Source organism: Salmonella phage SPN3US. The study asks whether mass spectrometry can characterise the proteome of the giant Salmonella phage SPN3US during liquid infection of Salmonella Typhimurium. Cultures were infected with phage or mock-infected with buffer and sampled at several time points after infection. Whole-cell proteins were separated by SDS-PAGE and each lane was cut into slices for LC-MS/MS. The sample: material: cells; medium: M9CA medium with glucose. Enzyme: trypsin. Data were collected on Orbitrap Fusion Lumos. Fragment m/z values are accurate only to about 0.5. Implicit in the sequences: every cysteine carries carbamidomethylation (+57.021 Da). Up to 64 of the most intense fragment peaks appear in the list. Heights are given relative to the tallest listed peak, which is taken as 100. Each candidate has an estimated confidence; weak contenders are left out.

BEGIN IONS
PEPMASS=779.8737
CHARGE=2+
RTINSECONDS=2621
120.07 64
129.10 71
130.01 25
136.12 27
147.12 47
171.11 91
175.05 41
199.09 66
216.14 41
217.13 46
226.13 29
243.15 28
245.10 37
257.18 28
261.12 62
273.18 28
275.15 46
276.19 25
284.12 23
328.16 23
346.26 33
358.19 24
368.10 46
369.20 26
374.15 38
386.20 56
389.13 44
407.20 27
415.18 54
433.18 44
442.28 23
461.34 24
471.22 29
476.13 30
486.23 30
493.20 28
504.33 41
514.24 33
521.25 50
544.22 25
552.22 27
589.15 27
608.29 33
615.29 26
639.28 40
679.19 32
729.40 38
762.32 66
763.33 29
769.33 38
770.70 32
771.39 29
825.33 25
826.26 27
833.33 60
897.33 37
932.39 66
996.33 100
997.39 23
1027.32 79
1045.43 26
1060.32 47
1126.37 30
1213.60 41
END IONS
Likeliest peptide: TPFSVSDADSYNKK
ID confidence: 99%
Modifications: none
Elemental formula: C68H103N17O25
Explained intensity: 39%
Cleavages seen: 11 of 13
Residues whose order the peaks leave open: S6-D7, A8-D9
Fragment assignments: [(171.11, "a2+"), (1027.32, "y9+"), (129.10, "y1-H2O+"), (199.09, "b2+"), (120.07, "Imm-F"), (415.18, "b4-H2O+"), (147.12, "y1+"), (275.15, "y2+"), (433.18, "b4+"), (389.13, "y3+"), (1213.60, "y11+"), (639.28, "y5+"), (729.40, "y13++"), (346.26, "b3+"), (514.24, "b5-H2O+ or y9++"), (770.70, "p-H2O++"), (1126.37, "y10+"), (257.18, "y2-H2O+"), (136.12, "Imm-Y"), (552.22, "y4+"), (825.33, "y7+"), (328.16, "b3-H2O+")]